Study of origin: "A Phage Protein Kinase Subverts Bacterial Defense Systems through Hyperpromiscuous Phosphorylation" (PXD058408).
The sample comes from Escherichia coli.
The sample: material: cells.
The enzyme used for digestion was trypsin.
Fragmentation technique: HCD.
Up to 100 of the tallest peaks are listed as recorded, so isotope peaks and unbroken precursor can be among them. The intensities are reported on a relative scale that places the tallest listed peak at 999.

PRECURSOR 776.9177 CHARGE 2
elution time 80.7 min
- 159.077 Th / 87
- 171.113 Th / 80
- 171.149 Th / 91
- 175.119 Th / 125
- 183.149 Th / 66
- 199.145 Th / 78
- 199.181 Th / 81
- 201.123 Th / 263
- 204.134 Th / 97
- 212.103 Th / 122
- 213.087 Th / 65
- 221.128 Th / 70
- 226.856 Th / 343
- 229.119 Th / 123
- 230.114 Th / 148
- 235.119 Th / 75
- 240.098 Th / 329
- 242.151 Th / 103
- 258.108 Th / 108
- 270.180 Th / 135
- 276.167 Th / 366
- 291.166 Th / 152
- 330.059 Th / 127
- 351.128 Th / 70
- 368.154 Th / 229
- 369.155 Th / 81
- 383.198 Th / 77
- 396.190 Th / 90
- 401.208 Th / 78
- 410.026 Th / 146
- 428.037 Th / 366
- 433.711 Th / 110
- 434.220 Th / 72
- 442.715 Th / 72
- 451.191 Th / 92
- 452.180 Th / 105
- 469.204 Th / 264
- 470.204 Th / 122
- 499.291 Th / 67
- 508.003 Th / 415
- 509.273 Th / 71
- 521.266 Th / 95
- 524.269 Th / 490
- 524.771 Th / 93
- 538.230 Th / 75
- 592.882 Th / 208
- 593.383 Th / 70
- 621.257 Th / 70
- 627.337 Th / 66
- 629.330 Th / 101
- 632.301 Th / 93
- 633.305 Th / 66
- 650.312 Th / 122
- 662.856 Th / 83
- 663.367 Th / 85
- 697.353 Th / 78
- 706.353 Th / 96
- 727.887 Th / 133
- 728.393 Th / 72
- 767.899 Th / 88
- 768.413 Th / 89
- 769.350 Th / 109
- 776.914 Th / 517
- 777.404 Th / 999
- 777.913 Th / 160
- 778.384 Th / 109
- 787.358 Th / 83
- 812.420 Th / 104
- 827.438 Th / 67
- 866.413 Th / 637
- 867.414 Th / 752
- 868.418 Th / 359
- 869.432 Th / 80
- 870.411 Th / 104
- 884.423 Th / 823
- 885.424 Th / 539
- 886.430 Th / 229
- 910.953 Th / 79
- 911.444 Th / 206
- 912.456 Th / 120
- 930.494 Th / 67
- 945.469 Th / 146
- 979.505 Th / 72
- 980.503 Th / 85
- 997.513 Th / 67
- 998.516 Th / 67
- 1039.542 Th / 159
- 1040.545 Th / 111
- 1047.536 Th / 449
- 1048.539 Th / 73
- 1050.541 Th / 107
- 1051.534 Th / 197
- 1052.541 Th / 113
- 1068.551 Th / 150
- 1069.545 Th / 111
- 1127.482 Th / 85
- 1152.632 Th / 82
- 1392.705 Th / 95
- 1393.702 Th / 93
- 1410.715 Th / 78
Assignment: DIATLKNYITESGK (highly likely)
Chemical formula: C68H113N17O24; Precursor error: +4.1 ppm; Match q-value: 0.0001; Protein match: Small ribosomal subunit protein bS18 (rpsR, P0A7T9); Position in protein: 25-38; Neutral mass: 1551.821 Da
Peak labels: 204.134 = y2, 291.166 = y3, 521.266 = y5, 911.444 = y8, 1039.542 = y9, 1152.632 = y10, 627.337 = y11(2+), 662.856 = y12(2+), 229.119 = b2, 401.208 = b4, 383.198 = b4-H2O, 201.123 = a2, 767.899 = parent-H2O(2+), 768.413 = parent-NH3(2+), 776.914 = parent(2+), 1040.545 = y9 13C